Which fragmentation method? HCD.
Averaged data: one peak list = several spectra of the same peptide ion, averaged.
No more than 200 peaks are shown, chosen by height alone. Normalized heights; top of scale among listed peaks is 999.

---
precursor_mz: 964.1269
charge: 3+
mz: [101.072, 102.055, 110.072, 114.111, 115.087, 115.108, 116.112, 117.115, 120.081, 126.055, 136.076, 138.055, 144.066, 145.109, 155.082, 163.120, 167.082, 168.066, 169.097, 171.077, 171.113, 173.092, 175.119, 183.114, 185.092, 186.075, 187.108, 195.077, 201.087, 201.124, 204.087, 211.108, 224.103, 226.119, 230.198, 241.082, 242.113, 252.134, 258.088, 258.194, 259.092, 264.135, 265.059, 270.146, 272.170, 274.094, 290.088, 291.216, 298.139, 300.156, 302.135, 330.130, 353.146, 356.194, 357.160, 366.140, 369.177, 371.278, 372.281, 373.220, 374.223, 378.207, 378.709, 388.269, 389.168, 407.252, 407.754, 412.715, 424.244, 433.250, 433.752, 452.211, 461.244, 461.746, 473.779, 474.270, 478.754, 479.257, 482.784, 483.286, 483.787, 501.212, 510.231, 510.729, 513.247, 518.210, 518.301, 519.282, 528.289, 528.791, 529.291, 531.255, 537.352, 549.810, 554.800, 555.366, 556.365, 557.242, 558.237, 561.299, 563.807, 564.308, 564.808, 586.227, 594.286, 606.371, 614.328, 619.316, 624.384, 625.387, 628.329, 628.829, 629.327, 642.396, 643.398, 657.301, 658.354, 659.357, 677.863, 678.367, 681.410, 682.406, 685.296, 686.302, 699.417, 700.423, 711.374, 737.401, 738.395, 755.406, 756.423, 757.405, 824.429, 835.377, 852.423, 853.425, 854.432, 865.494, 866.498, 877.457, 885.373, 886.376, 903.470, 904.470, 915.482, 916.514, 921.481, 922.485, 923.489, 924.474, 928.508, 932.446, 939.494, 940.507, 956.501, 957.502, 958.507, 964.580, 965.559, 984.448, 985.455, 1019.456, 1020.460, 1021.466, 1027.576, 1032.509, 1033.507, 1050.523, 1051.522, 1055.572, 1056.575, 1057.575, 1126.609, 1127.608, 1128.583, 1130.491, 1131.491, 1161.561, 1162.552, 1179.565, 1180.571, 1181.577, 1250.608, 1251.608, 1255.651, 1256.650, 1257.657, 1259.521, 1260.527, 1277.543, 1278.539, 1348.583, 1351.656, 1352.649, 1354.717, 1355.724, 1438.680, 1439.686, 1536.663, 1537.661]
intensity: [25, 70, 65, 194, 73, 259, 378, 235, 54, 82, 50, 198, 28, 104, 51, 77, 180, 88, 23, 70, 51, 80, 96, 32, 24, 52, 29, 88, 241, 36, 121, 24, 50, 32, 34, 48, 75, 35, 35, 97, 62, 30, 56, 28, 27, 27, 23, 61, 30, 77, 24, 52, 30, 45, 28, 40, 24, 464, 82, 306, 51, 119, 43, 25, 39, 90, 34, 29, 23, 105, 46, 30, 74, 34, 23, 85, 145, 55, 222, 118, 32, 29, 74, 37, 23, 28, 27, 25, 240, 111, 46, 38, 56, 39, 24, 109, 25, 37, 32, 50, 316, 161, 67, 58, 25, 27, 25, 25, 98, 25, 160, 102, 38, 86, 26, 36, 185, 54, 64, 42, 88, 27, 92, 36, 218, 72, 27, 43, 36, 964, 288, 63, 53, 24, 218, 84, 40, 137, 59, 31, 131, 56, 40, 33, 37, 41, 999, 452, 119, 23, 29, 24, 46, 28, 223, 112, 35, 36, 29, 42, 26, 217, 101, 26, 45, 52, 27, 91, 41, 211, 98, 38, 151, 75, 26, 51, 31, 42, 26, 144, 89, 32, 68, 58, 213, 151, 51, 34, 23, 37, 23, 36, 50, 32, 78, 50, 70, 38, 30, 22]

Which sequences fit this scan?
(itraq4)-LLPSSGPC(cam)VAEVSTAEEPS(ph)PPSTPTR (99%)

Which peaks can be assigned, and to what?
y9-98 921.481, y7 755.406, b2 371.278, y9-98 13C 922.485, tag reporter 116.112, y3 373.220, tag reporter 115.108, internal AE 201.087, tag reporter 117.115, b8 956.501, b6 699.417, y9 1019.456, b11 1255.651, b9 1055.572, tag reporter 114.111, y6 658.354, internal PS-18 167.082, b10 1126.609, b11 13C 1256.650, y11-98 1179.565, y7(2+) 378.207, y9-98 13C2 923.489, b8 13C 957.502, b4 555.366, cleaved tag 145.109, y9 13C 1020.460, b5-18 624.384, b9 13C 1056.575, b1 258.194, y1 175.119, y10-98 1050.523, y11-98 13C 1180.571, b6-18 681.410, b5 642.396, y4 474.270, b2 13C 372.281, internal TA 173.092, b12 1354.717, internal VAE 300.156, internal SGP 242.113, b10 13C 1127.608, y9(2+) 510.231, y9-98(2+) 461.244, b6 13C 700.423, y14-98 1438.680, imm E 102.055, y12-98 1250.608, internal EE 259.092, internal PSSGPC(cam) 586.227, y12-98 13C 1251.608, b4-18 537.352, internal PS(ph) 265.059, y6 13C 659.357, y8-98 824.429, internal AEE 330.130, y10-18 1130.491, internal GP 155.082, b11 13C2 1257.657, internal VA 171.113, y3 13C 374.223, b12 13C 1355.724, y5 561.299, y13-98 1351.656, internal SGP-18 224.103, internal EE-18 241.082, a9 1027.576, y3-17 356.194, y7-18 737.401, y7(2+) 13C 378.709, y10-98 13C 1051.522, internal STAE 389.168, y14-98 13C 1439.686, b9 13C2 1057.575, y9(2+) 13C 510.729, internal PC(cam)VAE 557.242, y11 1277.543, y7-18 13C 738.395, y12 1348.583, internal PC(cam) 258.088, b8 13C2 958.507, a1 230.198, y9-98(2+) 13C 461.746, y11-98 13C2 1181.577, y13-98 13C 1352.649, y10-18 13C 1131.491, y14 1536.663, y8-98(2+) 412.715, a8 928.508, internal VS 187.108, internal PC(cam)V 357.160, b6-18 13C 682.406, b5 13C 643.398, y9 13C2 1021.466, b4 13C 556.365, b5-18 13C 625.387, internal PS 185.092, internal TAE 302.135, internal VS-18 169.097, y11 13C 1278.539, y14 13C 1537.661